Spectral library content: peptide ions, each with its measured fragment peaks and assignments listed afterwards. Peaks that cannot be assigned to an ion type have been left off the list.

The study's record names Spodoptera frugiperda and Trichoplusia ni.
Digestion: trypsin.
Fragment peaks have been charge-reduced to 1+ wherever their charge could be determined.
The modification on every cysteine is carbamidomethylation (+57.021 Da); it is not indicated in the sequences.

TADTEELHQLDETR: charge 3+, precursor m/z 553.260
110.072 23 immonium H
145.097 100 a2
155.082 4 b2-H2O
158.093 3 y1-NH3
173.092 31 b2
175.119 16 y1
187.071 3 AD internal
189.087 6 DT-CO internal
199.072 8 DT-H2O internal
203.103 3 TE-CO internal
215.139 6 EL-CO internal
217.082 7 DT internal
231.098 7 TE internal
243.134 6 EL internal
251.150 6 LH internal
259.093 7 EE internal
266.125 6 HQ internal
270.108 3 b3-H2O
276.167 31 y2
288.119 6 b3
328.114 11 DTE-H2O internal
346.124 5 DTE internal
360.140 5 TEE internal
405.209 18 y3
475.167 7 DTEE internal
520.236 11 y4
633.320 19 y5
685.831 6 y11++
743.351 19 y12++
761.378 33 y6
898.438 64 y7
1011.522 18 y8
1122.554 6 y9-H2O
1140.565 7 y9
1251.593 5 y10-H2O
1269.609 7 y10
1467.666 5 y12-H2O
1556.717 4 y13
Confidence: near certain, 99%

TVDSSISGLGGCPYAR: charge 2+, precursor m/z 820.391
133.043 5 immonium C(cam)
136.076 8 immonium Y
157.061 5 SS-H2O internal
173.129 74 a2
175.072 6 SS internal
175.119 18 y1
183.113 4 b2-H2O
201.124 38 b2
203.066 22 DS internal
246.157 6 y2
272.088 41 DSS-H2O internal
290.099 18 DSS internal
302.135 7 VDS internal
316.151 20 b3
385.172 10 b4-H2O
403.184 5 b4
472.205 10 b5-H2O
489.247 9 y4-NH3
506.273 22 y4
666.305 5 y5
723.325 16 y6
780.345 60 y7
893.431 10 y8
950.451 50 y9
1037.484 100 y10
1150.569 21 y11
1237.603 13 y12
1324.632 13 y13
1439.657 22 y14
Confidence: near certain, 99%

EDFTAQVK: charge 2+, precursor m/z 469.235
120.081 100 immonium F
129.102 25 y1-H2O
130.086 16 y1-NH3
147.113 28 y1
217.081 7 a2
227.066 12 b2-H2O
245.075 6 b2
246.181 17 y2
301.149 13 TAQ internal
356.229 6 y3-H2O
357.212 10 y3-NH3
374.239 6 y3
400.218 3 TAQV internal
445.277 27 y4
475.177 4 b4-H2O
546.325 27 y5
693.398 5 y6
Confidence: near certain, 99%

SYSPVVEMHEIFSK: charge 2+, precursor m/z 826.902
110.072 22 immonium H
120.081 46 immonium F
129.102 24 y1-H2O
130.086 13 y1-NH3
136.076 35 immonium Y
147.113 19 y1
223.107 100 a2
234.147 21 y2
251.102 53 b2
266.150 11 SPV-H2O internal
284.161 27 SPV internal
296.196 9 PVV internal
320.124 9 b3-H2O
338.134 12 b3
381.211 24 y3
398.151 14 EMH internal
425.240 10 PVVE internal
494.298 13 y4
527.192 11 EMHE internal
623.341 10 y5
693.341 8 y12-NH3++
760.399 19 y6
891.437 23 y7
1020.483 32 y8
1119.549 53 y9
1218.615 11 y10
1315.672 26 y11
1402.711 10 y12
Confidence: near certain, 99%